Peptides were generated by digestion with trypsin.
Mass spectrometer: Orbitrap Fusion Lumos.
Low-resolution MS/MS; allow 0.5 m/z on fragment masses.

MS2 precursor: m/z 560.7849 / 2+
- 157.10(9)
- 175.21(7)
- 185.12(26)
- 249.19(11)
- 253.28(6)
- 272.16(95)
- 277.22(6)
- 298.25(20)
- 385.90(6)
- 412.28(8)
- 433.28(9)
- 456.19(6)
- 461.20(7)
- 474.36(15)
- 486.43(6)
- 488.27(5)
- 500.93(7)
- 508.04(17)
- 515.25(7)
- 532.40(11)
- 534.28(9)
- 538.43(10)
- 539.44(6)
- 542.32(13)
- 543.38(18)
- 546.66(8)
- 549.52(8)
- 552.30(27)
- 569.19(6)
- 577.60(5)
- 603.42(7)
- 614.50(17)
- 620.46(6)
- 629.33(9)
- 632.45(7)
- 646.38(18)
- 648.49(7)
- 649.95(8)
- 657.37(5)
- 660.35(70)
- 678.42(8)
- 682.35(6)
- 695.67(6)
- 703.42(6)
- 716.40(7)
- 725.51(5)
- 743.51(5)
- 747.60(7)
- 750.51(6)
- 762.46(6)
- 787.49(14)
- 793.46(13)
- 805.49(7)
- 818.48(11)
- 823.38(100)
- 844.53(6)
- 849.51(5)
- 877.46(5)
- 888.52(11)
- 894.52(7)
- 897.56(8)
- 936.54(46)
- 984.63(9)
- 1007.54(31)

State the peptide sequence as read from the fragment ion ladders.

The uncharged mass of the precursor at m/z 560.7849 (2+) is 1119.555 Da.

From the C-terminus, the y series, with water plus one proton (19.018) as its origin:
y1 175.21: +156.19 = R
y2 272.16: +96.95 = P
y4 474.36: +202.20 = possibly A + M, or D + S, or T + T (order not shown)
y5 603.42: +129.06 = E
y6 660.35: +56.93 = G
y7 823.38: +163.03 = Y
y8 936.54: +113.16 = L/I
y9 1007.54: +71.00 = A
Whole peptide (MH+) minus the last y ion: 113.02 = L/I

b series | from N-terminus | start H+ (1.007):
b2 185.12: +184.11 = possibly A + L/I, or P + S (order not shown)
b3 298.25: +113.13 = L/I
b4 461.20: +162.95 = Y
b? 849.51: +388.31 = a gap that this step does not resolve
From: last b ion; to: whole peptide (MH+ - H2O); difference: 253.04 = possibly P + R (order not shown)

Combined: LALYGE[202.20 Da]PR. These steps give only the mass of each gap. I and L are not distinguished.

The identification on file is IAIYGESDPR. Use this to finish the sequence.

The gap of 202.20 is SD, calculated 202.059.
Calculated mass 1119.556 Da; observed 1119.555 Da.

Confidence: secure
Peak identities: 157.10 y1-H2O or a2, 175.21 y1, 185.12 b2, 272.16 y2, 298.25 b3, 412.28 y7^2+, 433.28 a4, 456.19 y4-H2O, 461.20 b4, 474.36 y4, 603.42 y5, 629.33 b6-H2O, 660.35 y6, 716.40 b7-H2O, 823.38 y7, 849.51 b8, 936.54 y8, 1007.54 y9